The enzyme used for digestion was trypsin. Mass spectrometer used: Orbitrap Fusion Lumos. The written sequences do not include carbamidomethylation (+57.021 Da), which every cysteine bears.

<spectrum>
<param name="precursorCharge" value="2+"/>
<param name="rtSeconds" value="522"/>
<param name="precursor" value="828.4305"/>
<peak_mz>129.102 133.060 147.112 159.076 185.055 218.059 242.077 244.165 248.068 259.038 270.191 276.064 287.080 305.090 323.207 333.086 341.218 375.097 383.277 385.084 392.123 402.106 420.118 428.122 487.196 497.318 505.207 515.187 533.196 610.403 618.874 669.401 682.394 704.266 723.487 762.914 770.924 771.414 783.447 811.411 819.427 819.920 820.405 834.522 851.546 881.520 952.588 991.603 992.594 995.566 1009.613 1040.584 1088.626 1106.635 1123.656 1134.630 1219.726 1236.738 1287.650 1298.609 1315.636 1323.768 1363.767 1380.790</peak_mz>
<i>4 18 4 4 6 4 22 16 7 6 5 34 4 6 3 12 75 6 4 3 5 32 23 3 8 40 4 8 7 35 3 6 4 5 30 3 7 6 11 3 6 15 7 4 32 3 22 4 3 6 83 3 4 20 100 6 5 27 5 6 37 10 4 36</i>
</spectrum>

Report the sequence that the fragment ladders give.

Precursor record: m/z 828.4305 | charge 2+ | neutral mass 1654.846 Da.

Here is the y series, read from the C-terminus and starting from water plus a proton (19.018):
y1 147.112: +128.094 = K
y2 244.165: +97.053 = P
y3 341.218: +97.053 = P
y4 497.318: +156.100 = R
y5 610.403: +113.085 = L/I
y6 723.487: +113.084 = L/I
y7 851.546: +128.059 = Q
y8 952.588: +101.042 = T
y9 1009.613: +57.025 = G
y10 1123.656: +114.043 = N
y11 1236.738: +113.082 = L/I
y12 1323.768: +87.030 = S
y13 1380.790: +57.022 = G
What is left from the last y ion to MH+: 275.06 = a gap that fits C(+57.02) + D (order open)

Stepping through the b ions from the N-terminus, beginning from a proton (1.007):
b2 276.064: +275.057 = a gap that fits C(+57.02) + D (order open)
b3 333.086: +57.022 = G
b4 420.118: +87.032 = S
b5 533.196: +113.078 = L/I
b7 704.266: +171.070 = a gap that fits G + N (order open)
b 1315.636: +611.370 = a gap, not read here
Last b ion to whole peptide (MH+, less water): 322.21 = a gap, not read here

These steps get as far as {275.057}GSLNGTQLLRPPK, leaving the gaps open. Any L could be I.

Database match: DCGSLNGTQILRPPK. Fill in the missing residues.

DC(cam) weighs 275.058, for the gap of 275.057.
Total: 1654.846 Da calculated, 1654.846 Da from the precursor.

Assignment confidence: 99%
Assignments: {"1123.656": "y10", "1009.613": "y9", "341.218": "y3", "497.318": "y4", "1315.636": "b12", "1380.790": "y13", "610.403": "y5", "276.064": "b2", "851.546": "y7", "402.106": "b4-H2O", "723.487": "y6", "1236.738": "y11", "420.118": "b4", "952.588": "y8", "1106.635": "y10-NH3", "244.165": "y2", "819.920": "precursor-NH3++", "333.086": "b3", "1323.768": "y12", "515.187": "b5-H2O", "533.196": "b5", "248.068": "a2", "819.427": "precursor-H2O++", "1298.609": "b12-NH3", "305.090": "a3", "1287.650": "a12", "392.123": "a4", "270.191": "LR internal", "704.266": "b7", "991.603": "y9-H2O", "505.207": "a5", "1363.767": "y13-NH3", "383.277": "ILR internal", "218.059": "CG internal", "834.522": "y7-NH3", "147.112": "y1", "129.102": "y1-H2O", "159.076": "GT internal", "618.874": "y11++", "323.207": "y3-H2O", "992.594": "y9-NH3"}